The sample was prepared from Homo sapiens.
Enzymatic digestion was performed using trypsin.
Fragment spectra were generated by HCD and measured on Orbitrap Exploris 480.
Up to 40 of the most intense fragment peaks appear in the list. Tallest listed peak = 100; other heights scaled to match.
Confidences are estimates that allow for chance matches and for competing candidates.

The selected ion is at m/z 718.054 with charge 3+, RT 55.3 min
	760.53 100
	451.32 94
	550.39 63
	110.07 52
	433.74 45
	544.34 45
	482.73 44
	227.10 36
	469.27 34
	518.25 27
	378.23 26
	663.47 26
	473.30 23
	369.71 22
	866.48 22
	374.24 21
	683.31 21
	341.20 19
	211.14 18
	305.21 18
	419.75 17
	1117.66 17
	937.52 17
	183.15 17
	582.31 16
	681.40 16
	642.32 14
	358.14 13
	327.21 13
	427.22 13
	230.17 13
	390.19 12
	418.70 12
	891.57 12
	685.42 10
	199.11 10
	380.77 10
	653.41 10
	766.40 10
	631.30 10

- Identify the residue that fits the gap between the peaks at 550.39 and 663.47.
  They sit 113.08 apart, and that matches leucine or isoleucine (L/I) (residue mass 113.08).

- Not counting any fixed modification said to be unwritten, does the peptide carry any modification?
  Yes, this peptide carries a TMTpro tag on the N-terminus, phosphorylation on S1 and a TMTpro tag on K14.

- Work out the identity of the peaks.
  {"y(1) +K[+304.2071]": 451.32, "y(2) +V": 550.39, "y(3) +L": 663.47, "y(4) +P": 760.53, "y(4)^2": 380.77, "y(5) +M": 891.57, "y(7) +PE": 1117.66, "b(3) +[+304.2071]-S[+79.9663]VA": 642.32, "b(4)^2 +H": 390.19, "b(5)^2 +G": 418.70, "b(6)^2 +Q": 482.73, "b(7)^2 +A": 518.25, "b(9)^2 +PE": 631.30, "b(2)-98": 473.30, "b(3)-98": 544.34, "b(4)-98": 681.40, "b(4)-98^2": 341.20, "b(5)-98^2": 369.71, "b(6)-98": 866.48, "b(6)-98^2": 433.74, "b(7)-98": 937.52, "b(7)-98^2": 469.27, "b(9)-98^2": 582.31, "internal-PL-28": 183.15, "internal-PE-28": 199.11, "internal-PL": 211.14, "internal-PE": 227.10, "internal-PEM": 358.14, "Imm-H": 110.07, "tag ion": 305.21}

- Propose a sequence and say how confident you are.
  [+304.2071]-S[+79.9663]VAHGQAPEMPLVK[+304.2071]
Probability correct: 0.99

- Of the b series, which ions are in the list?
  b3, b4, b5, b6, b7 and b9.